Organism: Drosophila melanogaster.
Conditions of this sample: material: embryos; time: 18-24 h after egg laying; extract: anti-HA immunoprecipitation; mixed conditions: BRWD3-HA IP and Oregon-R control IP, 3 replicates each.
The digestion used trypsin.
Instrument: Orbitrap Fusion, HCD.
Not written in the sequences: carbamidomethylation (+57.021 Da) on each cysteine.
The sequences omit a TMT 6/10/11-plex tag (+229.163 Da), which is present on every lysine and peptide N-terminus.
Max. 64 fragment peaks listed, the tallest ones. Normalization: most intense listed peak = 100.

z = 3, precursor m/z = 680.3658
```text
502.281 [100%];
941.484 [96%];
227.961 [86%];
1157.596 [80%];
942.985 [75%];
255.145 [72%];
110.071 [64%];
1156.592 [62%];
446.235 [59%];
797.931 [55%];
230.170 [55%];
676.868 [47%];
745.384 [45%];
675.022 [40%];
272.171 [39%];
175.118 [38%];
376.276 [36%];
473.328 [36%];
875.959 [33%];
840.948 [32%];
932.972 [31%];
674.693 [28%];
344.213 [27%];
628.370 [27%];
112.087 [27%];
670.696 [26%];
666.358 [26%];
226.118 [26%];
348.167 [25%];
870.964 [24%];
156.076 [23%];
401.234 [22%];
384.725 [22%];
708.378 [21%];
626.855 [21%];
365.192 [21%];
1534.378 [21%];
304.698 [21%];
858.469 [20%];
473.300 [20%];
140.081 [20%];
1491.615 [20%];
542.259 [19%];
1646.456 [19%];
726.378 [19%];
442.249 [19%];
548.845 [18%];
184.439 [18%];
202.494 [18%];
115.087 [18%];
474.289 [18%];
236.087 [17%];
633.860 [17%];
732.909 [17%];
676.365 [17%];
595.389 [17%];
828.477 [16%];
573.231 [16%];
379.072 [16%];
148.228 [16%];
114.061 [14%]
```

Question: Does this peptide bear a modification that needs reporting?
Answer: No reportable modification.

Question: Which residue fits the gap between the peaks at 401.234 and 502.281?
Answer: Gap 101.047: threonine (T), residue mass 101.048.

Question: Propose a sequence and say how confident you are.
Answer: NGTPQRPSNLGLESSPR
Confidence: 99%

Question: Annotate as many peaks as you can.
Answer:
| m/z | ion |
|---|---|
| 175.118 | y1 +R |
| 272.171 | y2 +P |
| 446.235 | y4 +SS |
| 745.384 | y7 +GLE |
| 858.469 | y8 +L |
| 1156.592 | y11 +PSN |
| 344.213 | b1 +N |
| 401.234 | b2 +G |
| 502.281 | b3 +T |
| 442.249 | b6++ +PQR |
| 676.365 | b11++ |
| 732.909 | b12++ +L |
| 840.948 | b14++ +ES |
| 255.145 | y2-NH3 |
| 474.289 | a3 |
| 674.693 | p-NH3+++ |
| 112.087 | Imm-R-NH3 |
| 230.170 | intact tag |
| 675.022 | p-NH3+++ M+1 |
| 1157.596 | y11 M+1 |

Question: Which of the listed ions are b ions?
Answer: b1, b2, b3, b6, b11, b12 and b14.

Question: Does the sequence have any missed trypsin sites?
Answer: None present.

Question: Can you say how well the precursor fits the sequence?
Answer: m/z calculated: 680.3659. Resulting error: -0.1 ppm.